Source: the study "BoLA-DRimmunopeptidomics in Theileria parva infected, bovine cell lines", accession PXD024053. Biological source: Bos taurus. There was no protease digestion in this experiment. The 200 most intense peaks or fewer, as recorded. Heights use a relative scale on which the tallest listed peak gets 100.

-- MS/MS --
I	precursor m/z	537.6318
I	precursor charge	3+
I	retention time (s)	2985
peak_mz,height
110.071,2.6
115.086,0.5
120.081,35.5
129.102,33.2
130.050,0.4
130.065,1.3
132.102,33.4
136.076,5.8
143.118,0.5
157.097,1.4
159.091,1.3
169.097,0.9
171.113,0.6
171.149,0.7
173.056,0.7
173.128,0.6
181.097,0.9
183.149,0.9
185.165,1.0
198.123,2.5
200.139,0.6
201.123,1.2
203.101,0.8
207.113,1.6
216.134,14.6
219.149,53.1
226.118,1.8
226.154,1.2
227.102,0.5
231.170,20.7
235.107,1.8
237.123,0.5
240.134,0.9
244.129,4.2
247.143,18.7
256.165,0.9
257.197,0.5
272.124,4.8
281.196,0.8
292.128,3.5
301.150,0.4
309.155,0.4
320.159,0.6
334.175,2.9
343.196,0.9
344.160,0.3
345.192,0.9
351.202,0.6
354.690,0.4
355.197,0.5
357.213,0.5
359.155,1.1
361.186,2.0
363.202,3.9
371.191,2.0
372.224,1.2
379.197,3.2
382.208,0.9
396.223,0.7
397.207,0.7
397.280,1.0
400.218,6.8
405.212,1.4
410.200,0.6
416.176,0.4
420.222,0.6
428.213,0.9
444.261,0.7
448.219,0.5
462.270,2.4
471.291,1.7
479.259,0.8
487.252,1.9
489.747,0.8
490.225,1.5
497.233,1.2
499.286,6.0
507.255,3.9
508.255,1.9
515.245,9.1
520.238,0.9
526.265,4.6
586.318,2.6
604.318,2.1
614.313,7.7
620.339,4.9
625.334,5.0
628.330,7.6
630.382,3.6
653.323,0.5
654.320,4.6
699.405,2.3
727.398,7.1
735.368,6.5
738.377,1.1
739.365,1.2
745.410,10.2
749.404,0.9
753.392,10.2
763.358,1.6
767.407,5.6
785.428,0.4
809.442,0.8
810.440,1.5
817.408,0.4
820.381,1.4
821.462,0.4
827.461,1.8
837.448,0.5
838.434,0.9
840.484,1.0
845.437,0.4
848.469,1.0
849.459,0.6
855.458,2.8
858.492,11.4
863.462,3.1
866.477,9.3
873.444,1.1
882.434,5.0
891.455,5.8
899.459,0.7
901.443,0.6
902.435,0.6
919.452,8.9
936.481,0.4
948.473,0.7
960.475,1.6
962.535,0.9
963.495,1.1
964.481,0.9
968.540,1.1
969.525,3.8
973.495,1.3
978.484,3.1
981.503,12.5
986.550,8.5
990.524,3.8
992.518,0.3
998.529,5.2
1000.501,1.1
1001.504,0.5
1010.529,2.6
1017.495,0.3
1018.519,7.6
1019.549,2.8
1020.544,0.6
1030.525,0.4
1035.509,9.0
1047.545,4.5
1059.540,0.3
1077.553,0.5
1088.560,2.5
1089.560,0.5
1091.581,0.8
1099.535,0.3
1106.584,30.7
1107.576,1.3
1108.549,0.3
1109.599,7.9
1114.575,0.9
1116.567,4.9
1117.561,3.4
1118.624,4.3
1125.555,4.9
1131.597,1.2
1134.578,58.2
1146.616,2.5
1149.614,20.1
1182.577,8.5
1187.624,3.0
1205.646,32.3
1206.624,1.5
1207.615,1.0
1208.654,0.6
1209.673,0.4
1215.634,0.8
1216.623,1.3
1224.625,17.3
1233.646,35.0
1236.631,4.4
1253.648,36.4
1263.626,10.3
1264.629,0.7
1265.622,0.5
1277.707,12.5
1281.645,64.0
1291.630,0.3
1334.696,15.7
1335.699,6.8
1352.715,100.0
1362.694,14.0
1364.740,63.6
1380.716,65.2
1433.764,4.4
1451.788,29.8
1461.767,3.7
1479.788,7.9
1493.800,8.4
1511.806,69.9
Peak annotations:
- y1, 132.102
- y2, 231.170
- y6, 630.382
- y7, 745.410
- y8, 858.492
- y9, 986.550
- y10, 1149.614
- y11, 1277.707
- y12, 1364.740
- y13, 1511.806
- b2, 247.143
- b3, 334.175
- b4, 462.270
- b5, 625.334
- b6, 753.392
- b7, 866.477
- b8, 981.503
- b9, 1109.599
- b10, 1224.625
- b11, 1281.645
- b12, 1380.716
- b13, 1479.788
- y7-18, 727.398
- y8-18, 840.484
- y9-18, 968.540
- y9-17, 969.525
- y10-18, 1131.597
- y13-18, 1493.800
- b4-18, 444.261
- b7-18, 848.469
- b8-18, 963.495
- b8-17, 964.481
- b9-18, 1091.581
- b10-18, 1206.624
- b11-18, 1263.626
- b12-18, 1362.694
- b13-18, 1461.767
- a2, 219.149
- a11, 1253.648
- a12, 1352.715
- a13, 1451.788
- int GV-28, 129.102
- int GV, 157.097
- int DG, 173.056
- int SK-18, 198.123
- int FS-28, 207.113
- int SK, 216.134
- int FS, 235.107
- int DK, 244.129
- int GVV, 256.165
- int DGV, 272.124
- int YQ, 292.128
- int KDG, 301.150
- int FSK-18, 345.192
- int LDK, 357.213
- int DKD, 359.155
- int SKY-18, 361.186
- int FSK, 363.202
- int DGVV, 371.191
- int SKY, 379.197
- int KDGV, 400.218
- int YQL, 405.212
- int DKDG, 416.176
- int KYQ, 420.222
- int SKYQ, 507.255
- int YQLD, 520.238
- int FSKY, 526.265
- immonium F, 120.081
- immonium Y, 136.076
- int SKYQ 13C, 508.255
- b11-18 13C, 1264.629
- b11-18 13C2, 1265.622
Candidates:
1. VFSKYQLDKDGVVL - 99%
Monoisotopic mass: 1609.8716 Da
Explained intensity: 68%
Cleavages seen: 13 of 13
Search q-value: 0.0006
Protein: Protein disulfide-isomerase (P4HB, P05307)
Protein's organism: Bos taurus